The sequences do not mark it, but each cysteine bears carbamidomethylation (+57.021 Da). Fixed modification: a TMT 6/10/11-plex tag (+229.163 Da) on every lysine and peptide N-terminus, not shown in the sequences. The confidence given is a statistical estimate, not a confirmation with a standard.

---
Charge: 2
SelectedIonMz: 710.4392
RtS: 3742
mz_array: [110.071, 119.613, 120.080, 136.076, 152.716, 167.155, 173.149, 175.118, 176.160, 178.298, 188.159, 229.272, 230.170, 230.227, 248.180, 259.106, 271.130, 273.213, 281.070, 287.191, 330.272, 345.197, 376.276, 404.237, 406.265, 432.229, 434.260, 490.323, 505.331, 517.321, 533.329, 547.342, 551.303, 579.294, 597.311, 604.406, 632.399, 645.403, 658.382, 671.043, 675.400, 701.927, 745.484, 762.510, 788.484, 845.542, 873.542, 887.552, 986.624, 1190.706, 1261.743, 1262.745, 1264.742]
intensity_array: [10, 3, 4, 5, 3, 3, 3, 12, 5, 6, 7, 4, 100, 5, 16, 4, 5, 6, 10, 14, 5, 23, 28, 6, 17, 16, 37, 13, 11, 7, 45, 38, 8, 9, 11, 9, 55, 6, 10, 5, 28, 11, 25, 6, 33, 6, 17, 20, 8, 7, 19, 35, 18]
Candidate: GFVVLQGNK
Confidence in the match: confident, 99%
Also possible: nothing close
Calculated monoisotopic mass: 1418.8651 Da | Explained intensity: 64% | Backbone bonds with an ion: 8 of 8 | Measured neutral mass: 1418.864 Da
Marked peaks: F immonium 120.080, cleaved tag 230.170, b1 287.191, y1 376.276, a2 406.265, b2 434.260, y2 490.323, a3 505.331, b3 533.329, y3 547.342, a4 604.406, b4 632.399, y4 675.400, precursor-NH3^2+ 701.927, b5 745.484, y5 788.484, a6 845.542, b6 873.542, y6 887.552, y7 986.624

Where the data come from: Species listed for the study: Homo sapiens and Mus musculus. Protein cleavage by trypsin. Fragment ions were generated by HCD.